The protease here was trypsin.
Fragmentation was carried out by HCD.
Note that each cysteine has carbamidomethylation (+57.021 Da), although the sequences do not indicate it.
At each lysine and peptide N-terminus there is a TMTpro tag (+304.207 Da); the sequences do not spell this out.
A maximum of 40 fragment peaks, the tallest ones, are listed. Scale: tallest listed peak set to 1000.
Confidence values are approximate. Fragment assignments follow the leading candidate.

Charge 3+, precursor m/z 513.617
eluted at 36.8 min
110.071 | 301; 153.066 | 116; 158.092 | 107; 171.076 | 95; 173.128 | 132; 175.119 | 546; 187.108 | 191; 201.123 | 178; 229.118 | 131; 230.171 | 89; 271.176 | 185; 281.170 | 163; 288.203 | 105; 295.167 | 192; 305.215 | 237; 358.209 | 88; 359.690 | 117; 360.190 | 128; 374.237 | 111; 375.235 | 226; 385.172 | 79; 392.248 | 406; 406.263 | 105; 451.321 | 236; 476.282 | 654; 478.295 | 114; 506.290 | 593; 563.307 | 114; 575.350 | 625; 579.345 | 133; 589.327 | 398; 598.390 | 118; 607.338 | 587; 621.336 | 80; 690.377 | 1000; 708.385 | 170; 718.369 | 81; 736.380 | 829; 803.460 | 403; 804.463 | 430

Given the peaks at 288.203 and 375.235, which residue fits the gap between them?
A residue mass of 87.032, that of serine (S), matches the observed gap of 87.032.

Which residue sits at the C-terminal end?
R, that is, arginine.

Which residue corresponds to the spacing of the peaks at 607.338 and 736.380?
Measured gap 129.042 versus residue mass 129.043: a match to glutamate (E).

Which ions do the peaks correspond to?
175.12: y1; 288.20: y2; 375.24: y3; 476.28: y4; 575.35: y5; 690.38: y6; 803.46: y7; 392.25: b1; 506.29: b2; 607.34: b3; 736.38: b4; 158.09: y1-NH3; 271.18: y2-NH3; 358.21: y3-NH3; 589.33: b3-H2O; 718.37: b4-H2O; 478.30: a2; 579.35: a3; 708.39: a4; 173.13: internal VT-CO; 201.12: internal VT; 229.12: internal ID; 305.22: cleaved tag

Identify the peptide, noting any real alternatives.
1. SNTEIDVTSLR (high)